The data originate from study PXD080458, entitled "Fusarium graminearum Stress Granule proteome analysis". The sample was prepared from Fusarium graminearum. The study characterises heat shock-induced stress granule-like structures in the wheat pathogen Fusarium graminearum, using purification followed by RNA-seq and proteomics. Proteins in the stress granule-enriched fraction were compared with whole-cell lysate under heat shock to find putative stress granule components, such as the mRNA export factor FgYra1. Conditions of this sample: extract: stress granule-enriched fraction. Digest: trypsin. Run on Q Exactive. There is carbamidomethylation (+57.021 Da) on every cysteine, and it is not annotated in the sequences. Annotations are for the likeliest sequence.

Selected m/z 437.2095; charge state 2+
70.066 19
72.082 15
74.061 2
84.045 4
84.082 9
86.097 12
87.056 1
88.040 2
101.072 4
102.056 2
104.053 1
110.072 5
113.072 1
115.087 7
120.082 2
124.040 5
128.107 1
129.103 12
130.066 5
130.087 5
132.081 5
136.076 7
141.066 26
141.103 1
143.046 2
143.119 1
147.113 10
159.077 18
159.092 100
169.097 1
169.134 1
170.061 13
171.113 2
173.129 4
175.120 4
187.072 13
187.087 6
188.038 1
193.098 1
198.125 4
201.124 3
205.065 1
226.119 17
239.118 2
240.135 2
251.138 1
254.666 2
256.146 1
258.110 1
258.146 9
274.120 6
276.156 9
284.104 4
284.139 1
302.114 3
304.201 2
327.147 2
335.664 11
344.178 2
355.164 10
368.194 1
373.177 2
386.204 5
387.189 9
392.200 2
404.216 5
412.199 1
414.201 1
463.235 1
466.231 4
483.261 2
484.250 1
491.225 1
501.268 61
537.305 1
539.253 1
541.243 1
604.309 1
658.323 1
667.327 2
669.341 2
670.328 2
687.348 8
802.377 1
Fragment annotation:
| m/z | ion |
|---|---|
| 147.113 | y1+ +K |
| 276.156 | y2+ +E |
| 404.216 | y3+ +Q |
| 501.268 | y4+ +P |
| 251.138 | y4++ |
| 687.348 | y5+ +W |
| 344.178 | y5++ |
| 802.377 | y6+ +D |
| 187.072 | b2+ +AD |
| 129.103 | y1-H2O+ |
| 130.087 | y1-NH3+ |
| 258.146 | y2-H2O+ |
| 386.204 | y3-H2O+ |
| 387.189 | y3-NH3+ |
| 483.261 | y4-H2O+ |
| 669.341 | y5-H2O+ |
| 670.328 | y5-NH3+ |
| 335.664 | y5-NH3++ |
| 159.077 | a2+ |
| 198.125 | int(PQ-CO) |
| 226.119 | int(PQ) |
| 256.146 | int(WP-CO) |
| 258.110 | int(QE) |
| 274.120 | int(DW-CO) |
| 284.139 | int(WP) |
| 302.114 | int(DW) |
| 355.164 | int(PQE) |
| 412.199 | int(WPQ) |
| 541.243 | int(WPQE) |
| 70.066 | immonium P |
| 84.045 | immonium E-H2O |
| 84.082 | immonium K-NH3 |
| 88.040 | immonium D |
| 101.072 | immonium Q |
| 102.056 | immonium E |
| 159.092 | immonium W |
Proposed peptide: ADWPQEK - 99%
Modified residues: none; Monoisotopic mass: 872.4028 Da; Mass error: +1.8 ppm; Intensity explained: 68%; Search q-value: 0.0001; Protein: Ketol-acid reductoisomerase, mitochondrial (FUG_LOCUS35183, A0A4E9E472); Position in protein: 87-93; Observed mass: 872.404 Da; Order taken from the database: none